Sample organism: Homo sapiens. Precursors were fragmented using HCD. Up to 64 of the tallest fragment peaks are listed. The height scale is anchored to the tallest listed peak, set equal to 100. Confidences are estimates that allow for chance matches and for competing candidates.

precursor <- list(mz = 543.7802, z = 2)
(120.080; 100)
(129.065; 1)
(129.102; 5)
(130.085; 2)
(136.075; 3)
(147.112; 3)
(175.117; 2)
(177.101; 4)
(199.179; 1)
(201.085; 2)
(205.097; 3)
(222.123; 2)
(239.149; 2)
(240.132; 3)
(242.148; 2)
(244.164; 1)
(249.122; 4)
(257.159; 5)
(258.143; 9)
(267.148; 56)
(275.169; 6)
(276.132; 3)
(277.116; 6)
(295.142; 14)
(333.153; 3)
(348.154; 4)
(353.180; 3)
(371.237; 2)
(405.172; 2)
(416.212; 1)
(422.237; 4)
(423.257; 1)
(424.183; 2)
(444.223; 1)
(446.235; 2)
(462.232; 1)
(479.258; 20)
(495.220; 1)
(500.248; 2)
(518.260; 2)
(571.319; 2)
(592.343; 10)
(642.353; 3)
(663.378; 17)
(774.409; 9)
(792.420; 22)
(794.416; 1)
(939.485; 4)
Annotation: 120.080 imm. F | 129.102 y1-H2O | 130.085 y1-NH3 | 147.112 y1 | 177.101 int GF-CO | 201.085 int EA | 205.097 int GF | 240.132 y4²⁺ | 242.148 int AIG | 249.122 int FE-CO | 257.159 y2-H2O | 258.143 y2-NH3 | 267.148 a2 | 275.169 y2 | 276.132 int FQ | 277.116 int FE | 295.142 b2 | 333.153 int GFQ | 348.154 int FEA | 422.237 y3 | 424.183 b3 | 446.235 int IGFQ | 462.232 y4-NH3 | 479.258 y4 | 495.220 b4 | 592.343 y5 | 663.378 y6 | 774.409 y7-H2O | 792.420 y7 | 939.485 y8
Candidate: FFEAIGFQK
Estimated confidence: near certain
Modifications: none | Molecular formula: C54H75N11O13 | Intensity explained: 90% | Backbone bonds with an ion: 8 of 8 | Protein's organism: Homo sapiens | Observed mass: 1085.546 Da